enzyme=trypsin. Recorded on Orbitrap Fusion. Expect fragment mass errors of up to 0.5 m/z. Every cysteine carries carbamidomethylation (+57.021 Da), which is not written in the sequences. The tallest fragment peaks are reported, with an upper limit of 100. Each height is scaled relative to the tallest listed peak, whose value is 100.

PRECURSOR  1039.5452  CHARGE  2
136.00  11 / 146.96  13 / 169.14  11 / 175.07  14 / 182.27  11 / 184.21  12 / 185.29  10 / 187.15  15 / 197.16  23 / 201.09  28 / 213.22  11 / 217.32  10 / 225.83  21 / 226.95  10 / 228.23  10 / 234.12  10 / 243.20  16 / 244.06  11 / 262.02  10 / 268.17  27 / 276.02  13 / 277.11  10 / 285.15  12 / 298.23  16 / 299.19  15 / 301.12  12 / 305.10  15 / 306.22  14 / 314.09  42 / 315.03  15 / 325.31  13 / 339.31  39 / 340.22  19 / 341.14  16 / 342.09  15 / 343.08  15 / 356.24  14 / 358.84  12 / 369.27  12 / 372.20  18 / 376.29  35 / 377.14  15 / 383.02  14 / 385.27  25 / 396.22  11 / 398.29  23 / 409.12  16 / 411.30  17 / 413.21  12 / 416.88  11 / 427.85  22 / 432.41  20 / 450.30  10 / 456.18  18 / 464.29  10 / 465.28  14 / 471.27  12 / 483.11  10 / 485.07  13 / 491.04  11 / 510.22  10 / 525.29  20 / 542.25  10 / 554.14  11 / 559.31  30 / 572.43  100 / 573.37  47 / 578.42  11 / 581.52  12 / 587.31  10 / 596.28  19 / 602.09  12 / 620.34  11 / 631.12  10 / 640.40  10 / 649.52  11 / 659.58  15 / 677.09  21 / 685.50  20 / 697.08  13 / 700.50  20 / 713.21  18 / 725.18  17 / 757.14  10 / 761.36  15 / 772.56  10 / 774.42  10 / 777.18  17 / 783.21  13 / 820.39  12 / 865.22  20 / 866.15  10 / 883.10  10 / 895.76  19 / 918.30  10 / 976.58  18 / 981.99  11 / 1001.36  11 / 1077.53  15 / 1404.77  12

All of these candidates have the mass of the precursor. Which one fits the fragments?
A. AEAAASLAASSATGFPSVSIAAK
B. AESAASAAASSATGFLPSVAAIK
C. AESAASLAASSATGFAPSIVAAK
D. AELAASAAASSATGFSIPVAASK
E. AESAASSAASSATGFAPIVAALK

Pick D, AELAASAAASSATGFSIPVAASK. For the b and y ions, the match counts are 9 for A, 7 for B, 7 for C, 16 for D and 4 for E.

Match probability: 99%
Labelled peaks: b2 (201.09), y2 (234.12), y3 (305.10), b3 (314.09), y4 (376.29), b4 (385.27), b5 (456.18), b6-H2O (525.29), y6 (572.43), y6+i (573.37), b7-H2O (596.28), y7 or b8 (685.50), y8 (772.56), y20²⁺ (883.10), y10 (976.58), y11 (1077.53)